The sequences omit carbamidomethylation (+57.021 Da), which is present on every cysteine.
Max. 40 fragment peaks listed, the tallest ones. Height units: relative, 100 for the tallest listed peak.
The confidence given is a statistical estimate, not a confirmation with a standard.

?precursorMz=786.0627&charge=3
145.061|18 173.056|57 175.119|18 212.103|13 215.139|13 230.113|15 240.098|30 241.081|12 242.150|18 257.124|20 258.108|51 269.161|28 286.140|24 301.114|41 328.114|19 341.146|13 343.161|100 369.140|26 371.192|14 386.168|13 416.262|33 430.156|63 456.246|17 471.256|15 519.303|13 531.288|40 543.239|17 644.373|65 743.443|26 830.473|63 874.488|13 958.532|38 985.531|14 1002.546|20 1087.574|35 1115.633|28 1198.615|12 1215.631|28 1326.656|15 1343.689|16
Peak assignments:
ion	m/z
y1+	175.119
y3+	416.262
y4+	531.288
y5+	644.373
y6+	743.443
y7+	830.473
y8+	958.532
y9+	1087.574
y10+	1215.631
y11+	1343.689
b1+	173.056
b2+	301.114
b3+	430.156
b4+	543.239
y8-NH3++	471.256
y10-NH3+	1198.615
y11-NH3+	1326.656
a1+	145.061
QT-H2O internal	212.103
TL internal	215.139
QT internal	230.113
QE-H2O internal	240.098
LQ internal	242.150
QQ internal	257.124
QE internal	258.108
QEL internal	371.192
QQE internal	386.168
VLDQ internal	456.246
Best match: [+43.0058]-EQELQQTLQQEQSVLDQLR
Confidence: 99%
Modifications: carbamylation on the N-terminus
Calculated monoisotopic mass: 2355.1666 Da
Mass error: -0.2 ppm
Intensity explained: 72%
Protein match: Plectin (PLEC, Q15149)
Species: Homo sapiens
Observed mass: 2355.166 Da

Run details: The sample was taken from Homo sapiens. The sample: clinical group: histologically normal; time: adult; material: monocytes; extract: basic reversed-phase peptide fractionation; method: basic reversed-phase fractionation, LTQ Orbitrap Elite; fraction: 02. Cleavage enzyme: trypsin. The experiment used HCD for fragmentation.